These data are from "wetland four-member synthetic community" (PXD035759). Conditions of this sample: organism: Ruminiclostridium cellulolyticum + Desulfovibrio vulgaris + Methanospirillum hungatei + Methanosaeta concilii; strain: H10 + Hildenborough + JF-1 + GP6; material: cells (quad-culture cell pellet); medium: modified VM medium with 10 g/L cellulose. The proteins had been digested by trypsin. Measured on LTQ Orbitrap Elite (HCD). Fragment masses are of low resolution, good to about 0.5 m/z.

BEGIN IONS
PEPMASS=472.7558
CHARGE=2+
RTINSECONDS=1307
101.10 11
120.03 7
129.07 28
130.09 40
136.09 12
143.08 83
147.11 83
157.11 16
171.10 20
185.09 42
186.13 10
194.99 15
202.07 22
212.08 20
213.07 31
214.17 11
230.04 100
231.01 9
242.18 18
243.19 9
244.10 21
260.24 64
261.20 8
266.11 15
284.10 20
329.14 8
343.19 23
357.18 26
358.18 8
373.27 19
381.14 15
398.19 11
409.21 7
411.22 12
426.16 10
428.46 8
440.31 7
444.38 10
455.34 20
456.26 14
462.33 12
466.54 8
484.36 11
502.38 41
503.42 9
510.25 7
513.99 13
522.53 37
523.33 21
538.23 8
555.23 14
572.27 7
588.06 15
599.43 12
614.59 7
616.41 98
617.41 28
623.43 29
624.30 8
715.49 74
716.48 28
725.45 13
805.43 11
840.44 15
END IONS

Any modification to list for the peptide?
Nope.

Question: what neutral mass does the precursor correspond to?
943.497 Da, found by subtracting 1.00728 from the m/z and multiplying the difference by 2.

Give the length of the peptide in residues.
Residues: 8.

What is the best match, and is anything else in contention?
DNVNEILK
Confidence: 0.99
Lower-ranked matches: nothing close

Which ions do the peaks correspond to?
129.07 → y1-H2O
130.09 → y1-NH3
147.11 → y1
202.07 → a2
212.08 → b2-H2O
213.07 → b2-NH3
230.04 → b2
242.18 → y2-H2O
260.24 → y2
329.14 → b3
373.27 → y3
426.16 → b4-NH3
484.36 → y4-H2O
502.38 → y4
503.42 → y4 iso1
555.23 → b5-NH3
572.27 → b5
599.43 → y5-NH3
616.41 → y5
617.41 → y5 iso1
715.49 → y6
716.48 → y6 iso1

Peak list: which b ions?
b2, b3 and b5.

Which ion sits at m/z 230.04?
m/z 230.04 is labelled b2, which refers to the first 2 residues (DN), charge 1+.